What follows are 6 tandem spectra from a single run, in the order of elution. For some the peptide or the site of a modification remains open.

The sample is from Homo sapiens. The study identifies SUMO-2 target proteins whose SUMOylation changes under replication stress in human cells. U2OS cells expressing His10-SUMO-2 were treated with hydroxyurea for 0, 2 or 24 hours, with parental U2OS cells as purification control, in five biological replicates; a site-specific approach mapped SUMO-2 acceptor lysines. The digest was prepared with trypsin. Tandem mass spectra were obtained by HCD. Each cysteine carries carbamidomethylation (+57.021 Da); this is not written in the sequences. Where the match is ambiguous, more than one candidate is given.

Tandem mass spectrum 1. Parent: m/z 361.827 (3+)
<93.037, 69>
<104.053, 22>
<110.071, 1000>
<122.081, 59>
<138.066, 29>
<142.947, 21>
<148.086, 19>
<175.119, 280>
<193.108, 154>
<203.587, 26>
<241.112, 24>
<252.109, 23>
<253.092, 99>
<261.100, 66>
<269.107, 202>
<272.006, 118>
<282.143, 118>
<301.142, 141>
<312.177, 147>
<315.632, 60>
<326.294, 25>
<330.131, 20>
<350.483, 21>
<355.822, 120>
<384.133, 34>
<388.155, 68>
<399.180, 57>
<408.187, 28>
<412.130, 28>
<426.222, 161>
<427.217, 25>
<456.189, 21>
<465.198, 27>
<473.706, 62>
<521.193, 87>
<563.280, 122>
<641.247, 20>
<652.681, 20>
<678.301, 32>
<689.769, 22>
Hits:
* HMHDHNHR [very strong]
Theoretical neutral mass: 1082.4577 Da
Neutral mass: 1082.459 Da
Assignments:
* 175.12 = y1
* 312.18 = y2
* 426.22 = y3
* 563.28 = y4
* 282.14 = y4(2+)
* 678.30 = y5
* 408.19 = y6(2+)
* 473.71 = y7(2+)
* 269.11 = b2
* 203.59 = b3(2+)
* 521.19 = b4
* 261.10 = b4(2+)
* 399.18 = y6-18(2+)
* 465.20 = y7-17(2+)
* 388.16 = b3-18
* 241.11 = a2
* 355.82 = prec-18(3+)
* 252.11 = int HN
* 253.09 = int HD
* 384.13 = int MHD
* 104.05 = immonium M
* 110.07 = immonium H

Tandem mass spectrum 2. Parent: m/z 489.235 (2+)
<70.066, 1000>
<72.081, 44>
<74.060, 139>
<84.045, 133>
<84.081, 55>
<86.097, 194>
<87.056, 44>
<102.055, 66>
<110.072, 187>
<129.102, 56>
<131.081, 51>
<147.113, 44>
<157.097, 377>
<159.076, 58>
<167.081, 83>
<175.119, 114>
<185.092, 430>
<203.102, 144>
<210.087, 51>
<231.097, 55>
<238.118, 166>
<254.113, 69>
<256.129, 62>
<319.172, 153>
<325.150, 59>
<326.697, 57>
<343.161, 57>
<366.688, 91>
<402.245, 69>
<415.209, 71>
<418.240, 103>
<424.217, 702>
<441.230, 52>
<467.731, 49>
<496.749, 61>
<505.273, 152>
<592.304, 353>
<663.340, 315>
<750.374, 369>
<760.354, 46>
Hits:
* [Carbamyl]-SPSASSVGSR [very strong]
Theoretical neutral mass: 976.4574 Da
Neutral mass: 976.455 Da
Assignments:
* 175.12 = y1
* 319.17 = y3
* 418.24 = y4
* 505.27 = y5
* 592.30 = y6
* 663.34 = y7
* 750.37 = y8
* 424.22 = y9(2+)
* 366.69 = y8-18(2+)
* 415.21 = y9-18(2+)
* 210.09 = b2-18
* 129.10 = int VG-28
* 131.08 = int SA-28
* 157.10 = int VG
* 159.08 = int SA
* 167.08 = int PS-18
* 185.09 = int PS
* 238.12 = int PSA-18
* 256.13 = int PSA
* 343.16 = int PSAS
* 70.07 = immonium P
* 72.08 = immonium V

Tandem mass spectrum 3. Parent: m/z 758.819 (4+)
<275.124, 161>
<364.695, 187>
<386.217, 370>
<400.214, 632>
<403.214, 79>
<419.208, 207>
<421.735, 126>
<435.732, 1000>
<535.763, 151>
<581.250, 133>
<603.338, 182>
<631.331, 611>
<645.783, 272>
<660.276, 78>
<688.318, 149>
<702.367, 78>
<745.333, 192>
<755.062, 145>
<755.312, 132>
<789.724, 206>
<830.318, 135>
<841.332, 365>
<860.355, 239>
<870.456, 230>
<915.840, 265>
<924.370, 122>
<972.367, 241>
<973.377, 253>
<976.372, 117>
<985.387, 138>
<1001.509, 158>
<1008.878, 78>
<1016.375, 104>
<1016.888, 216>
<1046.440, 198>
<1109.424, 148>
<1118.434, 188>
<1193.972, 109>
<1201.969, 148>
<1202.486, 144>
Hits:
* AALTHHPAAMSNGNMNTM[Oxidation]GHMMEMMGSR [weak]
* AALTHHPAAMSNGNM[Oxidation]NTMGHMMEMMGSR [weak]
These differ only in where the modification sits.
Neutral mass: 3031.247 Da
Assignments, taking the likeliest candidate:
* 581.25 = y5
* 841.33 = y7
* 972.37 = y8
* 1109.42 = y9
* 830.32 = y14(2+)
* 915.84 = y16(2+)
* 1016.38 = y18(2+)
* 631.33 = b6
* 364.70 = b7(2+)
* 400.21 = b8(2+)
* 870.46 = b9
* 435.73 = b9(2+)
* 1001.51 = b10
* 924.37 = b26(3+)
* 535.76 = b11-18(2+)
* 603.34 = a6
* 275.12 = int HH
* 973.38 = y8 M+1

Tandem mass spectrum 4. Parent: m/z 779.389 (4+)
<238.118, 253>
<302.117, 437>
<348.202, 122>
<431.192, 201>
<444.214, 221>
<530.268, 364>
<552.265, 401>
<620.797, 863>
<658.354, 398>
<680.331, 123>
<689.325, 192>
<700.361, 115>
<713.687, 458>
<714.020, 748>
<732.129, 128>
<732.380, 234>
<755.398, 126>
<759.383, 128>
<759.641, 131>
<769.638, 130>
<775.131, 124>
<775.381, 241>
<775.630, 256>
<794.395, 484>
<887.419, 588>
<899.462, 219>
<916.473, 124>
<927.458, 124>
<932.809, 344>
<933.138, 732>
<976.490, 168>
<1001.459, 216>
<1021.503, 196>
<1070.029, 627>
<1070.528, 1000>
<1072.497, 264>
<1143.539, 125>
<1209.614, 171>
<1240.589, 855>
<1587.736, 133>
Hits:
* [Carbamyl]-M[Oxidation]KPGFEVKPPELDPLHPAANPMEHFAR [strong]
Theoretical neutral mass: 3113.5215 Da
Neutral mass: 3113.527 Da
Assignments:
* 887.42 = y7
* 444.21 = y7(2+)
* 1001.46 = y8
* 1072.50 = y9
* 1143.54 = y10
* 1240.59 = y11
* 620.80 = y11(2+)
* 689.33 = y12(2+)
* 794.40 = y14(2+)
* 1021.50 = y18(2+)
* 1070.03 = y19(2+)
* 713.69 = y19(3+)
* 932.81 = y25(3+)
* 976.49 = b8
* 680.33 = y12-18(2+)
* 302.12 = b2-17
* 775.13 = prec-17(4+)
* 348.20 = int PLH
* 431.19 = int PGFE
* 552.27 = int PPELD
* 658.35 = int PGFEVK
* 714.02 = y19(3+) M+1
* 775.38 = prec-17(4+) M+1
* 775.63 = prec-17(4+) M+2
* 933.14 = y25(3+) M+1
* 1070.53 = y19(2+) M+1

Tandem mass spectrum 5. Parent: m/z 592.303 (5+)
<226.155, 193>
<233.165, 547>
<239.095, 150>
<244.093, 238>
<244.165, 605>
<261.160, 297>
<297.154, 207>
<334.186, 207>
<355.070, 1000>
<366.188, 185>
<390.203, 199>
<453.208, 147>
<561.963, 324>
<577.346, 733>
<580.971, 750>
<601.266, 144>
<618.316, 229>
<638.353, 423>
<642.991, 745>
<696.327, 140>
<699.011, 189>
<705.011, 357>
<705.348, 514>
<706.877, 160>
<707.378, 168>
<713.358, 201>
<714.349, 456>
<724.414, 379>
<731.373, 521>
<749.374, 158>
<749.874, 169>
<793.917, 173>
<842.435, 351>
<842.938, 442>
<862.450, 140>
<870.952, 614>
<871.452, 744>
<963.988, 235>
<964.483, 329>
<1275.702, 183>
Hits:
* FLELGNGLGEGEGPSSHPLGFHFPVHPK via the M+1 peak [strong]
Theoretical neutral mass: 2955.4668 Da
Neutral mass: 2956.479 Da (M+1 peak)
Assignments:
* 244.17 = y2
* 577.35 = y5
* 724.41 = y6
* 1275.70 = y11
* 638.35 = y11(2+)
* 706.88 = y12(2+)
* 793.92 = y14(2+)
* 842.44 = y15(2+)
* 561.96 = y15(3+)
* 870.95 = y16(2+)
* 580.97 = y16(3+)
* 963.99 = y18(2+)
* 642.99 = y18(3+)
* 705.01 = y20(3+)
* 261.16 = b2
* 390.20 = b3
* 731.37 = b7
* 226.16 = y2-18
* 713.36 = b7-18
* 714.35 = b7-17
* 233.17 = a2
* 244.09 = int GEG
* 334.19 = int PVH
* 705.35 = y20(3+) M+1
* 707.38 = y12(2+) M+1
* 842.94 = y15(2+) M+1
* 871.45 = y16(2+) M+1
* 964.48 = y18(2+) M+1

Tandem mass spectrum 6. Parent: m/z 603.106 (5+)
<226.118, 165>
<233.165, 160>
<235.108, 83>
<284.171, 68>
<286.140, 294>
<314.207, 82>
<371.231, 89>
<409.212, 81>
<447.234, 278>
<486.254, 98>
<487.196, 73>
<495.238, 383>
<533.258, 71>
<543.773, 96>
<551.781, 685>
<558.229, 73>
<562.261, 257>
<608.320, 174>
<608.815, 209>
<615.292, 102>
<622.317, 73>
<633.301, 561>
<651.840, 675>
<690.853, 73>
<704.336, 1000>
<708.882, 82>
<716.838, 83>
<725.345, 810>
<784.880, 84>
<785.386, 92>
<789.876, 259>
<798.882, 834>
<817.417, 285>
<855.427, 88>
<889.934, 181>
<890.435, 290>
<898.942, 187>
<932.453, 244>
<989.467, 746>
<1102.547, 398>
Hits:
* DKNEDKKIDFSEFLSLLGDIAADYHK [very strong]
Theoretical neutral mass: 3010.4924 Da
Neutral mass: 3010.494 Da
Assignments:
* 284.17 = y2
* 447.23 = y3
* 562.26 = y4
* 633.30 = y5
* 704.34 = y6
* 817.42 = y7
* 409.21 = y7(2+)
* 932.45 = y8
* 989.47 = y9
* 495.24 = y9(2+)
* 1102.55 = y10
* 551.78 = y10(2+)
* 608.32 = y11(2+)
* 651.84 = y12(2+)
* 486.25 = b8(2+)
* 543.77 = b9(2+)
* 725.35 = b12(2+)
* 798.88 = b13(2+)
* 855.43 = b14(2+)
* 898.94 = b15(2+)
* 615.29 = y5-18
* 226.12 = b2-18
* 235.11 = b4-18(2+)
* 716.84 = b12-17(2+)
* 789.88 = b13-18(2+)
* 889.93 = b15-18(2+)
* 890.44 = b15-17(2+)
* 286.14 = int LGD
* 314.21 = int LSL
* 371.23 = int SLLG
* 487.20 = int ADYH